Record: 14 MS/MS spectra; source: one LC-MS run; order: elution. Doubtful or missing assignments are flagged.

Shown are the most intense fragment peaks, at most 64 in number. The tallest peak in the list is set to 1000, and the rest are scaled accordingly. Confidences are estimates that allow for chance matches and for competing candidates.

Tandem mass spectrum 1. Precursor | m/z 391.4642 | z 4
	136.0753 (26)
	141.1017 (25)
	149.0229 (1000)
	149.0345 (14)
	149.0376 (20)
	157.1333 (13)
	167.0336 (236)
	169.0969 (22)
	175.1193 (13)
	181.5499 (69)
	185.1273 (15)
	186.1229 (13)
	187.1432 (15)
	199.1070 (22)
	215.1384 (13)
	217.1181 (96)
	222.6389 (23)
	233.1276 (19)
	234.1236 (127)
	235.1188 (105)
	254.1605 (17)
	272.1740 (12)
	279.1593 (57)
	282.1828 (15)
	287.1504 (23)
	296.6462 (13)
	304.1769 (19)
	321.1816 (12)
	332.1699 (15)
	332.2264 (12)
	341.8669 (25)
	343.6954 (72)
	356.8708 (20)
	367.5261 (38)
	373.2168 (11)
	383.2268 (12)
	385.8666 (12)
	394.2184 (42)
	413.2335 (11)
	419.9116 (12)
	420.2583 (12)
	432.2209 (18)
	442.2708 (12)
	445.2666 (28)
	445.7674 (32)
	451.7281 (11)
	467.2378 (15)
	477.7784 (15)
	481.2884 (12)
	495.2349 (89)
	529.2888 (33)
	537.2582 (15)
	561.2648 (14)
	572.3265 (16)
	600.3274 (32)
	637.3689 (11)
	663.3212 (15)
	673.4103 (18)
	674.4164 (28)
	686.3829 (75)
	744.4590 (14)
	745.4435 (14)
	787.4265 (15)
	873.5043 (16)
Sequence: PHPYPALTPEQK(cam)K, tentative; PHPYPALTPEQKK(cam), speculative
Fragment matches (first sequence): 332.23 y2 +K(cam)K | 686.38 y5 +PEQ | 343.70 y5^2 | 787.43 y6 +T | 394.22 y6^2 | 356.87 y9^3 +PAL | 235.12 b2 +PH | 332.17 b3 +P | 495.23 b4 +Y | 296.65 b5^2 +P | 663.32 b6 +A | 304.18 a3 | 467.24 a4 | 136.08 imm(Y)

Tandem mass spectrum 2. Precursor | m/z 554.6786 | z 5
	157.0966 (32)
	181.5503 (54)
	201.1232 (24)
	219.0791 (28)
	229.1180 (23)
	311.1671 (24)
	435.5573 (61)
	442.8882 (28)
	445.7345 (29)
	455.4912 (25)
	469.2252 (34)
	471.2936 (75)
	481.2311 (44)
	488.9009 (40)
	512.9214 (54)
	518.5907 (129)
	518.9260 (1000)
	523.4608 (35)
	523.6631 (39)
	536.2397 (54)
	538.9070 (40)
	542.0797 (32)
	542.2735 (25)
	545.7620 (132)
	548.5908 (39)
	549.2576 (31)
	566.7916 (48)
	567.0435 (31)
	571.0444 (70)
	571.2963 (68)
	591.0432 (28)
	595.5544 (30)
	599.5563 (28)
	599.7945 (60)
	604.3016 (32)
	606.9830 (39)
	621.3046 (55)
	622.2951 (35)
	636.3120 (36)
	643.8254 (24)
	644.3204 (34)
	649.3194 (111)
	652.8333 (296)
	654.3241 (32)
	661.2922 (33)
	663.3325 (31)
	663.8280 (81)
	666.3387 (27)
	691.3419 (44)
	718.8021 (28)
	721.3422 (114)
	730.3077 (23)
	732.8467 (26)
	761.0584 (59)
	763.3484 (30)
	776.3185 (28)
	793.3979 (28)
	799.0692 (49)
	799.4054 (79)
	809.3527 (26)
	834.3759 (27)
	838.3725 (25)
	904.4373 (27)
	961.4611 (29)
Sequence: no reliable match

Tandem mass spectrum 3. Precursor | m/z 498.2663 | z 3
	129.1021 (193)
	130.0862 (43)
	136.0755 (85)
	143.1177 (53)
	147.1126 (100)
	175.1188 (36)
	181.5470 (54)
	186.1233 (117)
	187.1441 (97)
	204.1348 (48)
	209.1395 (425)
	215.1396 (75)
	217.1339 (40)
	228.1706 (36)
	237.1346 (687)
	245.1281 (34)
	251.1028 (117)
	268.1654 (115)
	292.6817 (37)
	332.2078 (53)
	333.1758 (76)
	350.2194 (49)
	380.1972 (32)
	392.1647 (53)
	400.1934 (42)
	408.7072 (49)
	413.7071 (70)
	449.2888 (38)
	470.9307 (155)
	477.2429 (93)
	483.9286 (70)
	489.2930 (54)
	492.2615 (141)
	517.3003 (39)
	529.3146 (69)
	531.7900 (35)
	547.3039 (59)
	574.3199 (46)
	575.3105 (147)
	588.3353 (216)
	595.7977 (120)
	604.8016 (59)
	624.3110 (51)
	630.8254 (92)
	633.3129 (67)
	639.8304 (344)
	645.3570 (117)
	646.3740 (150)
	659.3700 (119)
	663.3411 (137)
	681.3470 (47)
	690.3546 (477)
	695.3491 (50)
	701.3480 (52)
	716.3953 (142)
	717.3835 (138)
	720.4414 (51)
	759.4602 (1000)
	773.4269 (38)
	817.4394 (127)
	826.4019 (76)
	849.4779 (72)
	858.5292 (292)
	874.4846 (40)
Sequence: (cam)-VKPFM(ox)TGAAEQIK, tentative; VK(cam)PFM(ox)TGAAEQIK, speculative
Fragment matches (first sequence): 147.11 y1 +K | 517.30 y4 +EQI | 588.34 y5 +A | 659.37 y6 +A | 716.40 y7 +G | 817.44 y8 +T | 604.80 y11^2 +PFM(ox) | 529.31 b4 | 130.09 y1-NH3 | 595.80 y11-H2O^2 | 268.17 b2-NH3 | 380.20 b6-H2O^2 | 408.71 b7-H2O^2 | 129.10 a1 | 492.26 p-H2O^3

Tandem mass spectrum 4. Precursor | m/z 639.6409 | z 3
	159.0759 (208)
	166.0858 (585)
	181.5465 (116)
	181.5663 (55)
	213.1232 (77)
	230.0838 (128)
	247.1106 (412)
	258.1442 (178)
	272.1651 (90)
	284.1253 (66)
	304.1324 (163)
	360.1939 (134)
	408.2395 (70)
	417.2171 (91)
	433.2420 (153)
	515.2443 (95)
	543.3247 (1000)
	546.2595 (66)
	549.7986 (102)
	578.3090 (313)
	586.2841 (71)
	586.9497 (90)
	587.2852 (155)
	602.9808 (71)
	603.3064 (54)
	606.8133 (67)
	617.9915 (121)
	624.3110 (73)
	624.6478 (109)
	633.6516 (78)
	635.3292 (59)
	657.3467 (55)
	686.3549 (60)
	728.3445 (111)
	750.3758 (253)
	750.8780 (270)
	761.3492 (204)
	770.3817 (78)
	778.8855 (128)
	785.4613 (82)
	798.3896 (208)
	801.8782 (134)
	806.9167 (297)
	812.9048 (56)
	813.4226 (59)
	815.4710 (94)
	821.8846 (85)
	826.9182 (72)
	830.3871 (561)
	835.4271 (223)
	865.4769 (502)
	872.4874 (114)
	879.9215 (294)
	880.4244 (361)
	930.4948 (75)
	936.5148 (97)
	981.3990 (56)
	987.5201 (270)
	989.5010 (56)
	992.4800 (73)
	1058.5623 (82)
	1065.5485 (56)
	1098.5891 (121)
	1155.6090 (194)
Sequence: SAVGFNEM(ox)EAPTTAYK(cam)K, speculative; SAVGFNEM(ox)EAPTTAYKK(cam), speculative
Fragment matches (first sequence): 865.48 y7 | 433.24 y7^2 | 936.51 y8 +A | 1065.55 y9 +E | 728.34 y12^2 +NEM(ox) | 801.88 y13^2 +F | 830.39 y14^2 +G | 879.92 y15^2 +V | 586.95 y15^3 | 159.08 b2 +SA | 258.14 b3 +V | 981.40 b9 | 798.39 y14-CH4SO^2 | 587.29 y15^3+i | 880.42 y15^2+i

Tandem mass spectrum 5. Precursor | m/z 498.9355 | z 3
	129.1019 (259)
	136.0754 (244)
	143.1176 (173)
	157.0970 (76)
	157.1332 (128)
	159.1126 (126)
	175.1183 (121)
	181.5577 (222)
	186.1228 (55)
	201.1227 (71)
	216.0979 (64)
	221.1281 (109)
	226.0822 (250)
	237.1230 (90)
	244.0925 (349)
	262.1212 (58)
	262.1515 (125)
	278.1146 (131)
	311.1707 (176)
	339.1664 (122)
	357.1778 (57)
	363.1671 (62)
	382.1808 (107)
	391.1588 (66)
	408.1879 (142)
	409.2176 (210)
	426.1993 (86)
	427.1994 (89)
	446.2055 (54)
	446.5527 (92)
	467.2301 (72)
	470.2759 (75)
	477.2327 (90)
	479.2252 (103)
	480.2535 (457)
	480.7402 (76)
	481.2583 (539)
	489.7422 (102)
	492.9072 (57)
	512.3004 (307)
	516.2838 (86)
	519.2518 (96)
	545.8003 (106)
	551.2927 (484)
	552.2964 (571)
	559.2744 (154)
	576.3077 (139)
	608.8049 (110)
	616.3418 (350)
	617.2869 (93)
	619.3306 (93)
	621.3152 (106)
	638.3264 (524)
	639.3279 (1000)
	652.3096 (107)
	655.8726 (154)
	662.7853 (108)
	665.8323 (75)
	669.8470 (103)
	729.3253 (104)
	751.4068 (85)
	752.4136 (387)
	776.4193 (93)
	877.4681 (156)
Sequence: GVTFNVTTVDTK(cam)R, tentative; GVTFNVTTVD(cam)TKR, speculative
Fragment matches (first sequence): 175.12 y1 +R | 576.31 y4 +DTK(cam) | 776.42 y6 +TV | 877.47 y7 +T | 545.80 y9^2 +NV | 619.33 y10^2 +F | 669.85 y11^2 +T | 157.10 b2 +GV | 519.25 b5 +TFN | 559.27 y4-NH3 | 480.25 y8-NH3^2 | 129.10 a2

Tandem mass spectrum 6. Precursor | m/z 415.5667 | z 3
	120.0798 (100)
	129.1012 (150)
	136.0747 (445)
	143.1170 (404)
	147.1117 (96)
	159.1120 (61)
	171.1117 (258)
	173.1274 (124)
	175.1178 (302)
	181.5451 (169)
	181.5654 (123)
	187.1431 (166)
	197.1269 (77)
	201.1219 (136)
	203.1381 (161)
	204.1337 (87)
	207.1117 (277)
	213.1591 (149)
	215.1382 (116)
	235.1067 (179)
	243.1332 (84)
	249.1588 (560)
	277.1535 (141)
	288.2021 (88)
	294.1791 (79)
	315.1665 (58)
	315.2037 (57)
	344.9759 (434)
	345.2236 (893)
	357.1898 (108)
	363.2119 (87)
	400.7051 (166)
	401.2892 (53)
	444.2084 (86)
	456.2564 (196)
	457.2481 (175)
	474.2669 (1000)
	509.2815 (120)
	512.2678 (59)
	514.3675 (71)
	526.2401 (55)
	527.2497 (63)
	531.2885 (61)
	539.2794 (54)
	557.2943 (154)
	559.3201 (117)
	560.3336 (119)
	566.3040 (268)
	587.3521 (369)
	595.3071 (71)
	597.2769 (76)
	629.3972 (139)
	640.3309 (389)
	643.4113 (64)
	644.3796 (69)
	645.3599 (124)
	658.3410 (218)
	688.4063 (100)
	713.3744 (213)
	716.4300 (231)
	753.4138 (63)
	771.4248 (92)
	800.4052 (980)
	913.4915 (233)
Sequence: KE(cam)ELTLEGIR, tentative; K(cam)EELTLEGIR, speculative
Fragment matches (first sequence): 175.12 y1 +R | 288.20 y2 +I | 345.22 y3 +G | 474.27 y4 +E | 587.35 y5 +L | 294.18 y5^2 | 315.17 b2 +KE(cam) | 444.21 b3 +E | 557.29 b4 +L | 658.34 b5 +T | 771.42 b6 +L | 456.26 y4-H2O | 913.49 y8-NH3 | 539.28 b4-H2O | 640.33 b5-H2O | 753.41 b6-H2O

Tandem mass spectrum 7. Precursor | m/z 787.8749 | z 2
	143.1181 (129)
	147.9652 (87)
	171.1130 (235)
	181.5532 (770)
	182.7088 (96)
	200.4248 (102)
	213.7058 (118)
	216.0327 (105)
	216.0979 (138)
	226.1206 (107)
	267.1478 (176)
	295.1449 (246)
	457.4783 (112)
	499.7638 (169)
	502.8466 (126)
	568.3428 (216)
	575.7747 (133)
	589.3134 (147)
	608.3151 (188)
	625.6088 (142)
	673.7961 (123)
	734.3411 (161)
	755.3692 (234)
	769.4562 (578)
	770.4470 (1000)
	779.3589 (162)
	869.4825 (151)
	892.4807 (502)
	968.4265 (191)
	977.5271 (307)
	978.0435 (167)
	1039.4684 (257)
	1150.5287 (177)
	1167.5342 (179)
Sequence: FFIQAC(cam)QGSNFQK, fair
Fragment matches: 968.43 y8 | 1167.53 y10 +QA | 295.14 b2 +FF | 1039.47 b9 | 589.31 b5-H2O | 267.15 a2 | 779.36 p-NH3^2

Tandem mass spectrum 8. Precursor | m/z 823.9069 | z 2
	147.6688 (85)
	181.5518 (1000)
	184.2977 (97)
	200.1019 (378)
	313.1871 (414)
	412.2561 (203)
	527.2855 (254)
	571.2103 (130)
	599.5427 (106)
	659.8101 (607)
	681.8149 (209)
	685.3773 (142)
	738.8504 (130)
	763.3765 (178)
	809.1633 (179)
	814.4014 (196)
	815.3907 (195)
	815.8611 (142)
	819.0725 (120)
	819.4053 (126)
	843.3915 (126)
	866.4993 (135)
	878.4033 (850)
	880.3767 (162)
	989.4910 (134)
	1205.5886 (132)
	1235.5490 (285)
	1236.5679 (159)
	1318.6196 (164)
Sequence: (cam)-AALVDLEP(ox)GTMDSVR, speculative; (cam)-AALVDLEPGTM(ox)DSVR, speculative
Fragment matches (first sequence): 878.40 y8 | 1235.55 y11 +DLE | 200.10 b2 +(cam)-AA | 313.19 b3 +L | 412.26 b4 +V | 527.29 b5 +D | 815.39 p-NH3^2

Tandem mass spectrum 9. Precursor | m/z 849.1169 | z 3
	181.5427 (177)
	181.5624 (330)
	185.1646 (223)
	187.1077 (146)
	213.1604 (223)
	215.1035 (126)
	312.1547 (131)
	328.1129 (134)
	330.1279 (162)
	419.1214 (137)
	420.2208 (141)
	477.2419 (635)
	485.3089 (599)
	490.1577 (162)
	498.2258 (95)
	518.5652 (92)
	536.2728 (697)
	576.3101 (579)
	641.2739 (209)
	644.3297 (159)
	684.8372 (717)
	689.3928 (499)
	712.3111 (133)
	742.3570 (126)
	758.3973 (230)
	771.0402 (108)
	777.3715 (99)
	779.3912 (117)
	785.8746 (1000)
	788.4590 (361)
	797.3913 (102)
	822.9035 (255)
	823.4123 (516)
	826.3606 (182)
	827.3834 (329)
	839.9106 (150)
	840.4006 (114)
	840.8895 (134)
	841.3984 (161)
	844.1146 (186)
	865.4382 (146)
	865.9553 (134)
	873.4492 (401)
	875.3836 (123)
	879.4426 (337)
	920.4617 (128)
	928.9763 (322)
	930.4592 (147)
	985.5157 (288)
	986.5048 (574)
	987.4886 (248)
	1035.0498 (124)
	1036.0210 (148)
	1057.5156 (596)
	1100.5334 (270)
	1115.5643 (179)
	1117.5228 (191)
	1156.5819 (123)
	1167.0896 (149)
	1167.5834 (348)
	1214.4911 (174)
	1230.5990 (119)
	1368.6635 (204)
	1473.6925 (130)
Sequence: VLEDSDLKK(cam)SDIDEIVLVGGSTR, speculative; VLEDSDLK(cam)KSDIDEIVLVGGSTR, speculative; VLEDSDLKKSDIDE(cam)IVLVGGSTR, speculative
Fragment matches (first sequence): 420.22 y4 | 477.24 y5 +G | 576.31 y6 +V | 689.39 y7 +L | 788.46 y8 +V | 1167.09 y21^2 | 213.16 b2 +VL | 644.33 b11^2 | 822.90 b14^2 +IDE | 879.44 b15^2 +I | 928.98 b16^2 +V | 985.52 b17^2 +L | 1035.05 b18^2 +V | 641.27 b6-H2O | 920.46 b16-NH3^2 | 185.16 a2 | 1167.58 y21^2+i

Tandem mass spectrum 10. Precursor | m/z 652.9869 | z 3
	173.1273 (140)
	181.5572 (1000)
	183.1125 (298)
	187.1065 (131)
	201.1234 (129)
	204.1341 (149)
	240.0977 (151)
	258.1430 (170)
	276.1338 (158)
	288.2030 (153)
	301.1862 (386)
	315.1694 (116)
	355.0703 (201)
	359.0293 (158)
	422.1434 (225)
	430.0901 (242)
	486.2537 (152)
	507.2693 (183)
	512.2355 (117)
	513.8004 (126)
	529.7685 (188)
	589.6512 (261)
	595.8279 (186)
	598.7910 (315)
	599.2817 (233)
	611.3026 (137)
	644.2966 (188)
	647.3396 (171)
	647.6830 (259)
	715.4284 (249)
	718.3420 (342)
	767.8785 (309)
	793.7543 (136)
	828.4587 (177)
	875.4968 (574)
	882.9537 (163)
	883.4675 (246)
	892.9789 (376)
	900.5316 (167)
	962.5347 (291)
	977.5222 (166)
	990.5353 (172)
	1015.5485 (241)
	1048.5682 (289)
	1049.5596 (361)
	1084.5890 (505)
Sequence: GFAFVTFESPADAK(cam)DAAR, speculative; GFAFVTFESPAD(cam)AKDAAR, speculative; GFAFVTFESPADAKD(cam)AAR, speculative
Fragment matches (first sequence): 486.25 y9^2 | 529.77 y10^2 +S | 718.34 y13^2 +TFE | 767.88 y14^2 +V | 276.13 b3 +GFA

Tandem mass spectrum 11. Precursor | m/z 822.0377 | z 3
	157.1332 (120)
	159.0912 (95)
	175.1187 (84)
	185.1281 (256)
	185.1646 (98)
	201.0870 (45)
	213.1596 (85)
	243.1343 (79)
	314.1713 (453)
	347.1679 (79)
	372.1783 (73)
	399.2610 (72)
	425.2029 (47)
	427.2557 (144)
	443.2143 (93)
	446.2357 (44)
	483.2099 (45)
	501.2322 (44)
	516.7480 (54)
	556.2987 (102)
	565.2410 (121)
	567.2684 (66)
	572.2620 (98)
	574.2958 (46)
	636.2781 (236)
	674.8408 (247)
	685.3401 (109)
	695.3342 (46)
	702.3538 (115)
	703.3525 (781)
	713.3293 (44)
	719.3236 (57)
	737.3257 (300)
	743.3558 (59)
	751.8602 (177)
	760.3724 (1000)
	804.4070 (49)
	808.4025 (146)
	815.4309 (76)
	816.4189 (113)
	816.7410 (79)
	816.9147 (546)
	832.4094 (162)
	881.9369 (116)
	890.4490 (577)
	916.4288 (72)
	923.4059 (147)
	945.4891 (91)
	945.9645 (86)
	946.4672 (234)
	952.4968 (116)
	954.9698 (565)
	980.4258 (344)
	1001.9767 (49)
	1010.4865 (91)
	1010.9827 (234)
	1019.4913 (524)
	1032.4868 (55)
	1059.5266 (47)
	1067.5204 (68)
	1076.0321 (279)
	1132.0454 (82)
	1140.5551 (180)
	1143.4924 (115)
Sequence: LVSSP(ox)C(cam)C(cam)IVTSTYGWTANM(ox)ER, speculative
Fragment matches: 175.12 y1 +R | 565.24 y4 +NM(ox)E | 636.28 y5 +A | 737.33 y6 +T | 923.41 y7 +W | 980.43 y8 +G | 1143.49 y9 +Y | 213.16 b2 +LV | 1032.49 b9 | 916.43 y8-CH4SO | 185.16 a2 | 159.09 imm(W)

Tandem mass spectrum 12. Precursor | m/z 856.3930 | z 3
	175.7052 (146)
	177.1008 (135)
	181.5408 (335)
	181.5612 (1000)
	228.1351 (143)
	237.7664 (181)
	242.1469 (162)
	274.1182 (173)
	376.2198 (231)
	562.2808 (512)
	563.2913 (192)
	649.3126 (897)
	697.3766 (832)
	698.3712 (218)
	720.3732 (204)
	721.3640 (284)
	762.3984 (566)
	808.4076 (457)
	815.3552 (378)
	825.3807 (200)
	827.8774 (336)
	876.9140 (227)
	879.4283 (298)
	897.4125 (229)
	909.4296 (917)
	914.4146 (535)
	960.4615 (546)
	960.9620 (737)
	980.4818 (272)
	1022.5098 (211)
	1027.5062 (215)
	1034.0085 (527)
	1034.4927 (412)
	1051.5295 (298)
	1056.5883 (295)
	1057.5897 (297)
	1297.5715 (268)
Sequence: AEGSDVANAVLDGADC(cam)IM(ox)LSGETAK(cam), speculative; AEGSDVANAVLDGADC(cam)IM(ox)LSGE(cam)TAK, speculative
Fragment matches (first sequence): 376.22 y3 +TAK(cam) | 562.28 y5 +GE | 649.31 y6 +S | 762.40 y7 +L | 909.43 y8 +M(ox) | 1022.51 y9 +I | 1297.57 y11 +DC(cam) | 876.91 y16^2 | 815.36 b9 | 914.41 b10 +V | 1027.51 b11 +L | 960.46 y18-H2O^2 | 897.41 b10-NH3 | 960.96 y18-H2O^2+i

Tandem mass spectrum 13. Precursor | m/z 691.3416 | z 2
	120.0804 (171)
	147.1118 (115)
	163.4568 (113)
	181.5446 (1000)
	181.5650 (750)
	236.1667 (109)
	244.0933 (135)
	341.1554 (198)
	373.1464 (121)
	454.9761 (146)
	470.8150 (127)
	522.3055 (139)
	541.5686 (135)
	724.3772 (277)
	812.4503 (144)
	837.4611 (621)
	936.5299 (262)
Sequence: DDGSAVIW(ox)VTFR, tentative
Fragment matches: 522.31 y4 | 724.38 y5 +W(ox) | 837.46 y6 +I | 936.53 y7 +V | 120.08 imm(F)

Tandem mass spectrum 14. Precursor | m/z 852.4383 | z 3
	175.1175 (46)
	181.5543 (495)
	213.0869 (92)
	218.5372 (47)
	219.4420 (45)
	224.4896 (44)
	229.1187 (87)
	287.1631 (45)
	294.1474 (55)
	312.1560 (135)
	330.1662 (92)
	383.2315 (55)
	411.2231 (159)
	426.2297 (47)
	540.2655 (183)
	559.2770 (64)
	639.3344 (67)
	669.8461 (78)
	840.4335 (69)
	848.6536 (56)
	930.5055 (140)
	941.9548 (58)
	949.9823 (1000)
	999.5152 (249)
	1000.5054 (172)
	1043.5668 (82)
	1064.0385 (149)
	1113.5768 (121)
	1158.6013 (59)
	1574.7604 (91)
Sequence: ETVVEVPQVTWEDIGGLEDVK(cam)R, speculative; ETVVEVPQVTWEDIGGLE(cam)DVKR, speculative; ETVVEVPQVTWEDIGGLED(cam)VKR, speculative
Fragment matches (first sequence): 175.12 y1 +R | 930.51 y8 | 1043.57 y9 +I | 1158.60 y10 +D | 1574.76 y13 +TWE | 949.98 y16^2 +PQV | 999.52 y17^2 +V | 1064.04 y18^2 +E | 1113.58 y19^2 +V | 330.17 b3 +ETV | 213.09 b2-H2O | 312.16 b3-H2O | 411.22 b4-H2O | 540.27 b5-H2O | 639.33 b6-H2O | 229.12 int(VE)

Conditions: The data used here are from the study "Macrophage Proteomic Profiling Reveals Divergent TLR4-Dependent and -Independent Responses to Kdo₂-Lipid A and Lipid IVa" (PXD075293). Biological source: Mus musculus. Immortalized mouse bone-marrow-derived macrophages were stimulated with hexa-acylated Kdo2-lipid A or tetra-acylated lipid IVa extracellularly, by transfection, or by Pam3CSK4 priming followed by transfection (non-canonical inflammasome stimulation), and profiled by label-free proteomics. These runs are a pilot comparing acyloxyacyl hydrolase (AOAH) knockout and wild-type macrophages under double stimulation with Kdo2-lipid A. Urea lysis, TCEP reduction, iodoacetamide alkylation, overnight trypsin digestion, C18 ZipTip desalting; nano-LC C18 50 cm column, 190 min gradient, Orbitrap Fusion Eclipse, positive mode, data-dependent HCD, label-free. Enzymatic digestion was performed using trypsin. Acquired with HCD fragmentation.